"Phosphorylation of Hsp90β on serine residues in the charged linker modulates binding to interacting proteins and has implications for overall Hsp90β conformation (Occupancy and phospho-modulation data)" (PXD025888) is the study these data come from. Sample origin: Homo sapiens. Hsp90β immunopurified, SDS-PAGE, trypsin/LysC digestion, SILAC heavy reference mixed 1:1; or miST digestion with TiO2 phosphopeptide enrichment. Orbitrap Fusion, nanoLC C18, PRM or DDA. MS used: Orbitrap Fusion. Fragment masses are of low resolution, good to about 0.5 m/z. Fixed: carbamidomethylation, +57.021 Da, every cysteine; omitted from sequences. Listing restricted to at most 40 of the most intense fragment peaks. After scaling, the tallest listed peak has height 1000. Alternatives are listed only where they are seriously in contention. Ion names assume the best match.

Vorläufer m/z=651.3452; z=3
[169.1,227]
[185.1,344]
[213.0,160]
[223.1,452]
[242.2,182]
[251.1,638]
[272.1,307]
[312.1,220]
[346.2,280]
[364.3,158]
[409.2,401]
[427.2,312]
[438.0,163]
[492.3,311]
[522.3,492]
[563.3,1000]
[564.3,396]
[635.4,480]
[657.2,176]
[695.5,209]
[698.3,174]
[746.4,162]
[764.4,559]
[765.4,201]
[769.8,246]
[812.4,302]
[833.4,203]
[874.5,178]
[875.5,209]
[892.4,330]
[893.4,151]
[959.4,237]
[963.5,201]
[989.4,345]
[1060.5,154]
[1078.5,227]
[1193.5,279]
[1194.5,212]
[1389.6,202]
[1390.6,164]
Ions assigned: 185.1 -> y_1 +R(+10.01); 272.1 -> y_2 +S; 409.2 -> y_3 +H; 522.3 -> y_4 +L; 635.4 -> y_5 +I; 764.4 -> y_6 +E; 892.4 -> y_7 +Q; 963.5 -> y_8 +A; 1078.5 -> y_9 +D; 1193.5 -> y_10 +D; 1389.6 -> y_12 +PV; 695.5 -> y_12^2+; 251.1 -> b_2 +HL; 364.3 -> b_3 +L; 492.3 -> b_4 +Q; 563.3 -> b_5 +A; 874.5 -> b_8 +PVD; 438.0 -> b_8^2+; 989.4 -> b_9 +D; 1060.5 -> b_10 +A; 746.4 -> y_6-18; 346.2 -> b_3-18; 223.1 -> a_2; 875.5 -> b_16-18^2+ or y_7-17; 564.3 -> b_5 M+1; 765.4 -> y_6 M+1; 893.4 -> y_7 M+1; 1194.5 -> y_10 M+1; 1390.6 -> y_12 M+1
Proposed peptide: HLLQAPVDDAQEILHSR(+10.01) (confident, 99%)
Mods: a heavy SILAC label on R17; Monoisotopic mass: 1951.0151 Da; Bond coverage: 14 of 16; Protein's organism: Homo sapiens; Measured neutral mass: 1951.014 Da; Residues whose order the peaks leave open: H1-L2, P6-V7